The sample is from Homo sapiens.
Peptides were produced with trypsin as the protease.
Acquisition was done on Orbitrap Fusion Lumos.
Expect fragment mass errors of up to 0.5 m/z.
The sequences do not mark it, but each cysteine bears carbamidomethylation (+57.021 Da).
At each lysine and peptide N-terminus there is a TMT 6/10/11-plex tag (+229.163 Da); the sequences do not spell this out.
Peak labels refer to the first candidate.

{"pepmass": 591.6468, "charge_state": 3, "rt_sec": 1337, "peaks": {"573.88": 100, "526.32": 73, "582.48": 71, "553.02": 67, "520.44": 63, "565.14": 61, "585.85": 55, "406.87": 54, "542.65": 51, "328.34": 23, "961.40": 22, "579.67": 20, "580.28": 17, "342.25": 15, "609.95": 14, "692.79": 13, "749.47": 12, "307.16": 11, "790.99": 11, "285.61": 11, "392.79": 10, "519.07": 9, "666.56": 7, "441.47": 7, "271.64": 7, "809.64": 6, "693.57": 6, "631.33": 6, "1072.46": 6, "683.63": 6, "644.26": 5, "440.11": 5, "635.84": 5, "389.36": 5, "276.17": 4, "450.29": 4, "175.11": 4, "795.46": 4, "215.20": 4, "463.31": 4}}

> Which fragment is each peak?
175.11 y1; 276.17 y2; 285.61 b3^2; 342.25 b4^2; 389.36 y3; 406.87 b5^2; 441.47 b6-H2O^2; 450.29 b6^2; 542.65 a3; 585.85 precursor-H2O^3; 631.33 y5; 635.84 b8^2; 666.56 b4-NH3; 683.63 b4; 692.79 b9^2; 749.47 b10^2; 790.99 b11-H2O^2; 795.46 b5-NH3; 961.40 y7; 1072.46 y8-H2O

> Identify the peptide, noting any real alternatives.
RALIESY[Phospho]QNLTR, very likely; else RALIES[Phospho]YQNLTR, long shot
The site of the modification is ambiguous.

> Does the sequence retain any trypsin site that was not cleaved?
Missed cleavages: 1; C-terminal to R1.